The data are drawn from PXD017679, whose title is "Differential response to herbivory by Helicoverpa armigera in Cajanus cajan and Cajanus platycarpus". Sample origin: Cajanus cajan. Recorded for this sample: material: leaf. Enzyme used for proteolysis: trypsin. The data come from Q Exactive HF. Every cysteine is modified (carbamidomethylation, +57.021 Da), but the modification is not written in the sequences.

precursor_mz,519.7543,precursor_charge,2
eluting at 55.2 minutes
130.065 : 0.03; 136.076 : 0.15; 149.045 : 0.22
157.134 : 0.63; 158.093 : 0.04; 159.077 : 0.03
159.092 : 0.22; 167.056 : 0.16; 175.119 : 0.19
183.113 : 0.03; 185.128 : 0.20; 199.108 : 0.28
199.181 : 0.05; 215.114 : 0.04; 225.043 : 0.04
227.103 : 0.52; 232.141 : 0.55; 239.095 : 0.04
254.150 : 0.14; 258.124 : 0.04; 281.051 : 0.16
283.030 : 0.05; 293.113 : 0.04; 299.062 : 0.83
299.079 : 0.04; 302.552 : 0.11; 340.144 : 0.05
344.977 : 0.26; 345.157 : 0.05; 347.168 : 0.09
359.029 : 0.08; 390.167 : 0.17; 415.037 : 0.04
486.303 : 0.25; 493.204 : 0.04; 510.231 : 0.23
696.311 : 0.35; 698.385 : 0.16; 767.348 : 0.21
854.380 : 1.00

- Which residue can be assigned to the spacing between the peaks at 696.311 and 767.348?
  Difference 71.037, in line with alanine (A) (residue mass 71.037).

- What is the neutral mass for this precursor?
  Multiplying (m/z − 1.00728) by 2 gives a neutral mass of 1037.494 Da.

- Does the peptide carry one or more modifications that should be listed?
  Affirmative: deamidation on N7.

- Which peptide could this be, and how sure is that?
  1) AISAWYN[Deamidated]GR [0.99]

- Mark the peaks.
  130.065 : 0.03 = ?; 136.076 : 0.15 = Y immonium; 149.045 : 0.22 = ?
157.134 : 0.63 = a2; 158.093 : 0.04 = y1-NH3; 159.077 : 0.03 = internal SA
159.092 : 0.22 = W immonium; 167.056 : 0.16 = ?; 175.119 : 0.19 = y1
183.113 : 0.03 = ?; 185.128 : 0.20 = b2; 199.108 : 0.28 = ?
199.181 : 0.05 = ?; 215.114 : 0.04 = y2-NH3; 225.043 : 0.04 = ?
227.103 : 0.52 = ?; 232.141 : 0.55 = y2; 239.095 : 0.04 = ?
254.150 : 0.14 = b3-H2O; 258.124 : 0.04 = internal AW; 281.051 : 0.16 = ?
283.030 : 0.05 = ?; 293.113 : 0.04 = ?; 299.062 : 0.83 = ?
299.079 : 0.04 = ?; 302.552 : 0.11 = ?; 340.144 : 0.05 = y5-NH3++
344.977 : 0.26 = ?; 345.157 : 0.05 = internal SAW; 347.168 : 0.09 = y3
359.029 : 0.08 = ?; 390.167 : 0.17 = ?; 415.037 : 0.04 = ?
486.303 : 0.25 = ?; 493.204 : 0.04 = y4-NH3; 510.231 : 0.23 = y4
696.311 : 0.35 = y5; 698.385 : 0.16 = ?; 767.348 : 0.21 = y6
854.380 : 1.00 = y7

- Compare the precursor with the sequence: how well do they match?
  Calc. m/z 519.7538, error +1.0 ppm.